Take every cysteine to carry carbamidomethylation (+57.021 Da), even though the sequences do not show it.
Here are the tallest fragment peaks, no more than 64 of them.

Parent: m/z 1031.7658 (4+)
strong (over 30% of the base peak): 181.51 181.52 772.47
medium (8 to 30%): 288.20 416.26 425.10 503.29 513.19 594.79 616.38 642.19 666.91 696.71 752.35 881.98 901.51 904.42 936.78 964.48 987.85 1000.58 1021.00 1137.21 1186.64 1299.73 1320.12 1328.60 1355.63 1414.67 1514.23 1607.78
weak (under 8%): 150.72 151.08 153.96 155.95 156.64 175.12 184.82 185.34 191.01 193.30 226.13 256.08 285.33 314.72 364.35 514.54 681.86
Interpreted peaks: 175.12 (y(1)), 288.20 (y(2)), 416.26 (y(3)), 503.29 (y(4)), 616.38 (y(5)), 772.47 (y(7)), 901.51 (y(8)), 1000.58 (y(9)), 1186.64 (y(11)), 1299.73 (y(12)), 752.35 (b(7)), 1021.00 (b(19)²⁺), 1320.12 (b(25)²⁺), 1137.21 (b(33)³⁺)
Proposed sequence: THEELAAINASLNKGDYVNPDADAESVLADVEGVLSQLR
Est. probability: 0.90
Modifications: none
Theoretical neutral mass: 4123.0346 Da
Precursor mass error: -0.1 ppm
Explained intensity: 40%
Protein: AAA+ ATPase domain-containing protein (CHLRE_16g685450v5, A0A2K3CUR8)
Location: 756-794
Order taken from the database: T1-A7, I8-N19, P20-E25, S26-V27, A29-D30

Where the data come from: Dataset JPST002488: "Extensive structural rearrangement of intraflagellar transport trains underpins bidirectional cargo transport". In terms of species, the sample is from Chlamydomonas reinhardtii. Digestion enzyme: trypsin. Run on Orbitrap Eclipse.